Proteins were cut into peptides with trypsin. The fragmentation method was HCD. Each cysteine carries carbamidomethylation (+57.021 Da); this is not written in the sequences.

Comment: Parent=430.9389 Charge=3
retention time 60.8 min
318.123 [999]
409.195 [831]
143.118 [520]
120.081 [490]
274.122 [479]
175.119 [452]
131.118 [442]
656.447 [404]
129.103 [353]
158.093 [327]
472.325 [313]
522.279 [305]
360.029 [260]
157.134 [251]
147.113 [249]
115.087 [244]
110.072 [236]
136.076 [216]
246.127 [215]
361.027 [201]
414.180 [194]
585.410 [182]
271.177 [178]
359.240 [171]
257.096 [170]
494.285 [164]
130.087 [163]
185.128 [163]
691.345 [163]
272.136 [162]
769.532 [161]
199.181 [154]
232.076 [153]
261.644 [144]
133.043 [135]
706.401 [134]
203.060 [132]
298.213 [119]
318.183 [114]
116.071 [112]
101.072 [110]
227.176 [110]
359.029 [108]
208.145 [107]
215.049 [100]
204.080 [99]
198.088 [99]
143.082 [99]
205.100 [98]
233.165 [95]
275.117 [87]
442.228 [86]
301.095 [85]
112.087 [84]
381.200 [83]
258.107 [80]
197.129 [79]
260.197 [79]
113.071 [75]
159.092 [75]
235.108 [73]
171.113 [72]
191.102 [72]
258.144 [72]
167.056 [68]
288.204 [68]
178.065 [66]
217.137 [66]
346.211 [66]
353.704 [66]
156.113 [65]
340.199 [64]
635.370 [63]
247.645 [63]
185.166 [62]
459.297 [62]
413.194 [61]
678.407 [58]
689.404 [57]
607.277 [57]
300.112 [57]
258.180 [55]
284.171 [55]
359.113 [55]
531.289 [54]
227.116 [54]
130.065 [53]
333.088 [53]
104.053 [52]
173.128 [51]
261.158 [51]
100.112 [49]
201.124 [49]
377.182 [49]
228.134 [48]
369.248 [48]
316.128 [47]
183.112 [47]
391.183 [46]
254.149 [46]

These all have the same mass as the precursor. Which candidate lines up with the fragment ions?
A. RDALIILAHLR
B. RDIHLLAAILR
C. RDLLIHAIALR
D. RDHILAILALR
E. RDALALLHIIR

D, namely RDHILAILALR. The counts of b and y ions that match are 3 for A, 10 for B, 5 for C, 16 for D and 3 for E.

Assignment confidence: 99%
Fragment assignments:
409.195: b3
175.119: y1
656.447: y6
158.093: y1-NH3
472.325: y4
522.279: b4
110.072: imm(H)
585.410: y5
271.177: y2-NH3
359.240: y3
494.285: a4
272.136: b2
769.532: y7
261.644: b4(2+)
706.401: b6
298.213: ILA internal
318.183: b5(2+)
205.100: b3(2+)
112.087: imm(R-NH3)
381.200: a3
288.204: y2
353.704: b6(2+)
635.370: b5
678.407: a6
369.248: AILA internal
391.183: b3-H2O